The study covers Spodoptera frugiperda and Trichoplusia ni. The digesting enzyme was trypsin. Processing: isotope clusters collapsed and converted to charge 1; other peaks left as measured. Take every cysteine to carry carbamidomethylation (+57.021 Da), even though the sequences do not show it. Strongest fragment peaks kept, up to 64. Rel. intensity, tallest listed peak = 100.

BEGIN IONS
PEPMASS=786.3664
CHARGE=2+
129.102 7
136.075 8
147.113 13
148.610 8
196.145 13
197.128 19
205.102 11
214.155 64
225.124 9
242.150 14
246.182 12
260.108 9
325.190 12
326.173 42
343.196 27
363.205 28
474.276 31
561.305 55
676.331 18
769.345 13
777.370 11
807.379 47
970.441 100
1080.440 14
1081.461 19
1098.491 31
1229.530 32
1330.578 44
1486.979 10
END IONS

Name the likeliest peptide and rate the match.
QLTMQYMDSPMVK (confidence 99%)

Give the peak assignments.
y1	147.113
y2	246.182
y4	474.276
y5	561.305
y6	676.331
y7	807.379
y8	970.441
y9	1098.491
y10	1229.530
y11	1330.578
b2	242.150
b3	343.196
y1-18	129.102
y9-17	1081.461
b2-17	225.124
b3-18	325.190
b3-17	326.173
b9-18	1080.440
a2	214.155
parent-18(2+)	777.370
internal-MQ	260.108
Imm-Y	136.075

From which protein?
Coiled-coil domain-containing protein AGAP005037 isoform X1 (LOC113504335, A0A7E5WNY7, Trichoplusia ni), residues 786 to 798.

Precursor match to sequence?
By calculation the m/z is 786.3670, which means an error of -0.7 ppm.

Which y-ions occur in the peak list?
y1, y2, y4, y5, y6, y7, y8, y9, y10 and y11.